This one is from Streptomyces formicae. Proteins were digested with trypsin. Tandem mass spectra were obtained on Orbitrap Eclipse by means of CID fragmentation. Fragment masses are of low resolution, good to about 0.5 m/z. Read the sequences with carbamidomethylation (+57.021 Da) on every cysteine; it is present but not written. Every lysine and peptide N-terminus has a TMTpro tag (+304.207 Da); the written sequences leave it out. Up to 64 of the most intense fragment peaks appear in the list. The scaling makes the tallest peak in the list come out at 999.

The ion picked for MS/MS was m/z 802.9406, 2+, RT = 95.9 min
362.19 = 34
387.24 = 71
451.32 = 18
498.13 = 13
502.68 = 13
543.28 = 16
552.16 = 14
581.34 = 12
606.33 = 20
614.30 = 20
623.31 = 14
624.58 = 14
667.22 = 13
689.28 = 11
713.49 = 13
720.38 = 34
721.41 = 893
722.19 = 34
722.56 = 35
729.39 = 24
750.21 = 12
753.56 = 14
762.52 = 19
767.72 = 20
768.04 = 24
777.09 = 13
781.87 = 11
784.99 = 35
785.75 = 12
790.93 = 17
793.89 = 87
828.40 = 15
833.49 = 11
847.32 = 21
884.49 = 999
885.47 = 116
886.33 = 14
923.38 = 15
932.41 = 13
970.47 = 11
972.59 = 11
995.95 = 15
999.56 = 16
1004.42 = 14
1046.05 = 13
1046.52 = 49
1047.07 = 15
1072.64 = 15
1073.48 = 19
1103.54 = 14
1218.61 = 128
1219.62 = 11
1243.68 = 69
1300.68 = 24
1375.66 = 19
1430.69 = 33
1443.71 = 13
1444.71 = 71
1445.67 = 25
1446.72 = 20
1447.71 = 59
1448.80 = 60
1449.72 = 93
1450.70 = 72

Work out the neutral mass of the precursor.
With 1.00728 as the proton mass, (m/z − 1.00728) × 2 = 1603.867 Da.

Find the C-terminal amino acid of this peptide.
Arginine, written R.

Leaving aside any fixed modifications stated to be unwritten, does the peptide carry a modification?
Negative.

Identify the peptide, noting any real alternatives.
1. GPFDPWVDIVR, probability 99%

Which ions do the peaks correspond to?
y3 387.24
y7 884.49
y10 1243.68
b1 362.19
b4 721.41
b8 1218.61
b10 1430.69
precursor-H2O^2 793.89
y7 isotope 885.47
b8 isotope 1219.62

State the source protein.
Transcriptional regulator, TetR family (KY5_6526c, A0A291QJ81), residues 116 to 126.

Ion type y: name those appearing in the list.
y3, y7 and y10.

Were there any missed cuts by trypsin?
The peptide contains none.